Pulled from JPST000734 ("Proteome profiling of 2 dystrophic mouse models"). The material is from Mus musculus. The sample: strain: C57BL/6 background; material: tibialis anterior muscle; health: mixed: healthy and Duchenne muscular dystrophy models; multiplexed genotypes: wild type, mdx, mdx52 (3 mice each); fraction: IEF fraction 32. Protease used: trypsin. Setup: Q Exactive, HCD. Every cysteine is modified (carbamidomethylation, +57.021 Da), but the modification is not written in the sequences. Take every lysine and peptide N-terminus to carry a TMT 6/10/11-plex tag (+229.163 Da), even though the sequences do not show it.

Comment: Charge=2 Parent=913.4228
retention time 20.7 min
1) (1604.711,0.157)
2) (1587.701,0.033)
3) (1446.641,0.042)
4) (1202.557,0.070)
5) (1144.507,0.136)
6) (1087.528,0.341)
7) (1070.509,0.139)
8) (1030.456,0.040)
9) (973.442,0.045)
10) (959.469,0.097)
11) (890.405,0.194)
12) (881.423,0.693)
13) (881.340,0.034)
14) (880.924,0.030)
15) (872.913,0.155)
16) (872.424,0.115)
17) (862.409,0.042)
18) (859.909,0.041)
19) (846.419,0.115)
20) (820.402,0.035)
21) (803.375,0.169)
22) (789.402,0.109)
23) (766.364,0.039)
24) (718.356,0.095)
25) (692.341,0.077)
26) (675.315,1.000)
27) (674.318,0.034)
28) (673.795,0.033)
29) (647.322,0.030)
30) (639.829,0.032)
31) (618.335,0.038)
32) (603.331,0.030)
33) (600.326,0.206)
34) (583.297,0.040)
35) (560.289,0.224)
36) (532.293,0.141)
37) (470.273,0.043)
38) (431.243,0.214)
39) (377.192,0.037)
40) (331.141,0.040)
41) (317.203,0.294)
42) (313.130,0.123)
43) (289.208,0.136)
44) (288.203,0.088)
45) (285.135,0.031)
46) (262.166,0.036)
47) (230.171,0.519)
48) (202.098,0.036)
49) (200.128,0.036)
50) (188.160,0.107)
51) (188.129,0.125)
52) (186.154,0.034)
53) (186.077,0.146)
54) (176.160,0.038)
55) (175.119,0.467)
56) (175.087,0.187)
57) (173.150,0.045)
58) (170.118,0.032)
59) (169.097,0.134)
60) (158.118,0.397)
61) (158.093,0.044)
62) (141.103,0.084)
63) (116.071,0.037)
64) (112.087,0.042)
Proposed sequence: SNEDQSM[Oxidation]GNW[Oxidation]QIR
Match probability: 75%
Competing matches: none found
Precursor neutral mass: 1824.831 Da
Fragment ions:
imm. R-NH3 112.087
y1-NH3+ 158.093
y1+ 175.119
cleaved tag 230.171
y2+ 288.203
a1+ 289.208
b1+ 317.203
b2+ 431.243
a3+ 532.293
b3+ 560.289
y4-H2O+ 600.326
y4+ 618.335
a4+ 647.322
b4+ 675.315
y6+ 789.402
b5+ 803.375
a6+ 862.409
precursor-CH4SO++ 881.423
b6+ 890.405
y8-CH4SO+ 959.469
b7-CH4SO+ 973.442
y9-CH4SO+ 1087.528
b9-CH4SO+ 1144.507
y10-CH4SO+ 1202.557